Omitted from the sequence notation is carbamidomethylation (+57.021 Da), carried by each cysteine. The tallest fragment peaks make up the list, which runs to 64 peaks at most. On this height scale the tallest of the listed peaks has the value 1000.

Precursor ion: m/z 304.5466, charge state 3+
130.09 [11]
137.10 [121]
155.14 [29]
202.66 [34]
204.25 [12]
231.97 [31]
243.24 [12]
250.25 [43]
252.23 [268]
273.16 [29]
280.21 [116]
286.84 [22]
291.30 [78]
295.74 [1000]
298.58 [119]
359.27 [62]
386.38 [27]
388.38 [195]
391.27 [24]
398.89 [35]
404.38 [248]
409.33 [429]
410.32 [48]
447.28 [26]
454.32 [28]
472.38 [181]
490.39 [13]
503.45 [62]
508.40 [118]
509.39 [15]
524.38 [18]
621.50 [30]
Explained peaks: {"y1-H2O": 137.10, "y1": 155.14, "a2 or y4++": 252.23, "b2": 280.21, "y2": 291.30, "parent-H2O+++": 298.58, "y3-H2O": 386.38, "b3-H2O": 391.27, "y3": 404.38, "b3": 409.33, "b3 isotope": 410.32, "y4": 503.45, "b4": 508.40, "b4 isotope": 509.39, "b5": 621.50}
Match: R[Label:13C(6)15N(4)]LEVLK[Label:13C(6)15N(2)]K[Label:13C(6)15N(2)] (very high)
Molecular formula: C22[13C]18H76N4[15N]8O10
Theoretical neutral mass: 910.6174 Da
Error: +0.6 ppm
Share of listed intensity explained: 50%
Bonds covered: 5 of 6
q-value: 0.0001
Protein: DEAD-box ATP-dependent RNA helicase CshA (cshA, Q99SH6)
Location: 279-285
Taxon: Staphylococcus aureus
Neutral mass: 910.618 Da

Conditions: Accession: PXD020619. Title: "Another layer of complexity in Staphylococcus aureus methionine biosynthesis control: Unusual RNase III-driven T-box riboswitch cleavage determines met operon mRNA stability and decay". The sample was taken from Staphylococcus aureus subsp. aureus str. Newman. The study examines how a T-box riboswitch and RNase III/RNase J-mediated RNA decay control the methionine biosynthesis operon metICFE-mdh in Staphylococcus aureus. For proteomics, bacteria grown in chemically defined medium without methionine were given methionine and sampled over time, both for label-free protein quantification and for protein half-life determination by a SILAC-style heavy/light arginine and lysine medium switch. Conditions of this sample: strain: Newman; material: cells; medium: chemically defined medium without methionine; treatment: methionine addition after methionine deprivation; dose: 10 mM methionine. The peptides come from proteins digested with trypsin. Fragment masses are of low resolution, good to about 0.5 m/z.